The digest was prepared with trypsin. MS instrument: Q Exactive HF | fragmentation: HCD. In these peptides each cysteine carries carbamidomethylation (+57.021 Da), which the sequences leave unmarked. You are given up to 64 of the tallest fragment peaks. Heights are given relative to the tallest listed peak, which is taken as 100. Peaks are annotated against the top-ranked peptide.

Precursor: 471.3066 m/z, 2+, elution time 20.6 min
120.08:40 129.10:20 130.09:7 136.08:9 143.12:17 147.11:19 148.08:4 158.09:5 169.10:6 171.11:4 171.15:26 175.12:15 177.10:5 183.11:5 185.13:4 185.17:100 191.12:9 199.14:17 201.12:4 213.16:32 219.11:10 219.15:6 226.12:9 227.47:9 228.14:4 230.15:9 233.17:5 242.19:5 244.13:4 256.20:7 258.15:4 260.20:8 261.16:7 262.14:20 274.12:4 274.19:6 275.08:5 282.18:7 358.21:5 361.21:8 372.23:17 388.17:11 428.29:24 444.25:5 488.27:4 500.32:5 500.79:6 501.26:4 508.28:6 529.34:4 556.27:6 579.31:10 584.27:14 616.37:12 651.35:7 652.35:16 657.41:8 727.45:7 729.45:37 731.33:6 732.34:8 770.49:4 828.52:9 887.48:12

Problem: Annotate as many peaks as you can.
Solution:
mz,ion
147.11,y1
260.20,y2
428.29,y4
529.34,y5
616.37,y6
729.45,y7
828.52,y8
213.16,b2
129.10,y1-H2O
130.09,y1-NH3
185.17,a2
282.18,int PAL

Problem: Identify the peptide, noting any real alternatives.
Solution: IVLSTPALK (confidence 0.99)

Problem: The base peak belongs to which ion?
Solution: The peak at m/z 185.17 belongs to a2, i.e. the first 2 residues (IV), charge 1+, minus CO.

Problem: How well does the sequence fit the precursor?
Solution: The deviation from the calculated m/z of 471.3051 is +3.1 ppm.

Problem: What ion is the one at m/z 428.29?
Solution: The identity of the m/z 428.29 peak is y4: the last 4 residues (PALK), charge 1+.

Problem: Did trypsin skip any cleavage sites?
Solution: None.